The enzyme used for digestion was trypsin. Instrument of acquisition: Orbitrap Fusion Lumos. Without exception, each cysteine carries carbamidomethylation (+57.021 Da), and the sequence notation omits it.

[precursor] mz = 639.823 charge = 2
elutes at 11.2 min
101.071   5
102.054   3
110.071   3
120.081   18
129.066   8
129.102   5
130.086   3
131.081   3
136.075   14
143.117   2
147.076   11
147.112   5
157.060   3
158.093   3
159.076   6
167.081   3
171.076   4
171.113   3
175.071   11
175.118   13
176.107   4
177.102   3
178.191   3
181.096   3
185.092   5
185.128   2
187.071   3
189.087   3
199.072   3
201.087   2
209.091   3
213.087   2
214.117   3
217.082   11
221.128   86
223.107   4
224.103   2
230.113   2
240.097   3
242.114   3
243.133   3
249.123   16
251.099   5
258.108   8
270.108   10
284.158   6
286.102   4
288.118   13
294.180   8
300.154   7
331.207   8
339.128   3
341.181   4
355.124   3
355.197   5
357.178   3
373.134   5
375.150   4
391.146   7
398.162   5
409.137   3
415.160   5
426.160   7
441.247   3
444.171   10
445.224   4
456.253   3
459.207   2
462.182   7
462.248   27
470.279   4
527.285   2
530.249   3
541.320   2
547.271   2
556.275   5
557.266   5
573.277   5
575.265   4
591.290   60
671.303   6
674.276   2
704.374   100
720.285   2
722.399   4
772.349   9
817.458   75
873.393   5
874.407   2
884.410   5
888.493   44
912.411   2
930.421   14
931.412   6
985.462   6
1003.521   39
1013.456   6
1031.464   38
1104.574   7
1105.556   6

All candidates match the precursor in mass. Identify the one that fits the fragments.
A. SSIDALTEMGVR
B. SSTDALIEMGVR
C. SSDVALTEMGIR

B, sequence SSTDALIEMGVR. Looking at matched b and y ions, we get 6 for A, 13 for B and 4 for C.

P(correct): 99%
Peak annotations: {"y6": 704.374, "y7": 817.458, "y5": 591.290, "y8": 888.493, "y9": 1003.521, "y4": 462.248, "b9-18": 930.421, "internal TDA": 288.118, "y1": 175.118, "a2": 147.076, "b2": 175.071, "internal TD": 217.082, "b5-18": 444.171, "internal TDA-18": 270.108, "y3": 331.207, "b3-18": 258.108, "y10": 1104.574, "b4": 391.146, "internal DAL": 300.154, "b5": 462.182, "internal DA-28": 159.076, "y5-18": 573.277, "b4-18": 373.134, "internal STDA": 375.150, "b6": 575.265, "internal ST-18": 171.076, "y4-17": 445.224, "internal IE": 243.133, "E immonium": 102.054, "b2-18": 157.060, "internal ST": 189.087, "internal DA": 187.071, "y1-17": 158.093, "internal TD-18": 199.072, "a6": 547.271, "internal AL": 185.128}